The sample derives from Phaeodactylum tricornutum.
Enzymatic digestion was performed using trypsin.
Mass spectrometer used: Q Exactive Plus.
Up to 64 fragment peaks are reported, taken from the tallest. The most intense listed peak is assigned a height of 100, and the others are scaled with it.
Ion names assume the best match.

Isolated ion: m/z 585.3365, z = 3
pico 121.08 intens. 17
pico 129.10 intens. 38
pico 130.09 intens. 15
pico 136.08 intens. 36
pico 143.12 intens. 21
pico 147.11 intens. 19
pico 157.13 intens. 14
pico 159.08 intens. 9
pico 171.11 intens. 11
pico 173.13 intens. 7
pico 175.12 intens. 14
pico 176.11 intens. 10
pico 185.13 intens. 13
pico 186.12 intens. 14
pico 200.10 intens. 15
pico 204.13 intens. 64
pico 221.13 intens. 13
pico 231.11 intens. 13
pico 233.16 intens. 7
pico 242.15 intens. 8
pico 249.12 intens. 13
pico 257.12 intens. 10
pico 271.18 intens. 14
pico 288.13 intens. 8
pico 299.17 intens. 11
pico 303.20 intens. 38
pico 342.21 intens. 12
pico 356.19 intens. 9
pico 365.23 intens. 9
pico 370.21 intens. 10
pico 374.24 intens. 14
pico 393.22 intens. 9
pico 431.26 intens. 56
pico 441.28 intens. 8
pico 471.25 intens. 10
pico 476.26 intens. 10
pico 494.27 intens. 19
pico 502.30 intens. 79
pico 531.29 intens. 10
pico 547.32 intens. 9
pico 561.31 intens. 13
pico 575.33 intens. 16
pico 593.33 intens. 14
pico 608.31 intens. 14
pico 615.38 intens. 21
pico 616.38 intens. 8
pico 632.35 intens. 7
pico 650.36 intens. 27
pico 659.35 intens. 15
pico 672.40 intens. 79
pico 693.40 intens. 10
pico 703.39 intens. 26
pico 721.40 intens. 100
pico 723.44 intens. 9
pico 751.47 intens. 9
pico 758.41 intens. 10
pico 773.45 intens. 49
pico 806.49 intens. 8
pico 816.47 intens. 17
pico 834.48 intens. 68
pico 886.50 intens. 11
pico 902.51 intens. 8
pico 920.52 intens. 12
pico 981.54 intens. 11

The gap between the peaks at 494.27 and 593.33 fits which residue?
The distance between the peaks is 99.06, which fits the residue mass of valine (V), 99.07.

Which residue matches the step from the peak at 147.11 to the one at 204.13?
That is a gap of 57.02, so it matches glycine (G) (residue mass 57.02).

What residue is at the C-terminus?
K (lysine).

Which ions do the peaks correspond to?
| m/z | ion |
|---|---|
| 129.10 | y1-H2O |
| 130.09 | y1-NH3 |
| 143.12 | int. GI-CO |
| 147.11 | y1 |
| 157.13 | a2 |
| 159.08 | int. TG |
| 171.11 | int. GI |
| 185.13 | b2 |
| 186.12 | y2-H2O |
| 200.10 | int. AGA |
| 204.13 | y2 |
| 221.13 | int. FT-CO |
| 231.11 | int. FT-H2O |
| 242.15 | int. GAL |
| 249.12 | int. FT |
| 299.17 | int. GIAG |
| 303.20 | y3 |
| 365.23 | a4 |
| 374.24 | y4 |
| 393.22 | b4 |
| 431.26 | y5 |
| 476.26 | b5-H2O |
| 494.27 | b5 |
| 502.30 | y6 |
| 561.31 | b12-H2O++ |
| 575.33 | b6-H2O |
| 593.33 | b6 |
| 615.38 | y7 |
| 632.35 | b7-H2O |
| 650.36 | b7 |
| 672.40 | y8 |
| 693.40 | a8 |
| 703.39 | b8-H2O |
| 721.40 | b8 |
| 773.45 | y9 |
| 806.49 | a9 |
| 816.47 | b9-H2O |
| 834.48 | b9 |
| 902.51 | y10-H2O |
| 920.52 | y10 |
| 981.54 | b10 |

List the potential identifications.
LAAHTVGALFTGIAGAVGK
Confidence: near certain